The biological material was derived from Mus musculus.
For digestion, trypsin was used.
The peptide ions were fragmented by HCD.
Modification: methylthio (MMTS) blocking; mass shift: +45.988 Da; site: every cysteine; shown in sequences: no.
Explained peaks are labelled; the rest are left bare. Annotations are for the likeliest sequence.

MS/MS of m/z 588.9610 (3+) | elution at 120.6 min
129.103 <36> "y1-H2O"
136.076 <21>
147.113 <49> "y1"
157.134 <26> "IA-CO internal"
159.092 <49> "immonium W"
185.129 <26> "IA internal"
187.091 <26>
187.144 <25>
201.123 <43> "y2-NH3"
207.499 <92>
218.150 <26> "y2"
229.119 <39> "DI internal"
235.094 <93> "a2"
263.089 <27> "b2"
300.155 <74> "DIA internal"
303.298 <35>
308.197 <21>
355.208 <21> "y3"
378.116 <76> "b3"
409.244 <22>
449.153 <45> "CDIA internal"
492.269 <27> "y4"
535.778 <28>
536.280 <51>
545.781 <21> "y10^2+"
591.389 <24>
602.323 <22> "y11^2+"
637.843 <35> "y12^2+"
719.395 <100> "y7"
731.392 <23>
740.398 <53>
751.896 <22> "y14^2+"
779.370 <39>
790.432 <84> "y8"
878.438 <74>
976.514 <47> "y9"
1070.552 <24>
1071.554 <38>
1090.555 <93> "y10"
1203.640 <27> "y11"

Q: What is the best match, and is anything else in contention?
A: ICDIAINWAGGLHHAK [very strong]

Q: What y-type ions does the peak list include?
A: y1, y2, y3, y4, y7, y8, y9, y10, y11, y12 and y14.

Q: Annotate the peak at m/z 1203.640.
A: At m/z 1203.640 the ion is y11, which denotes the last 11 residues (INWAGGLHHAK), charge 1+.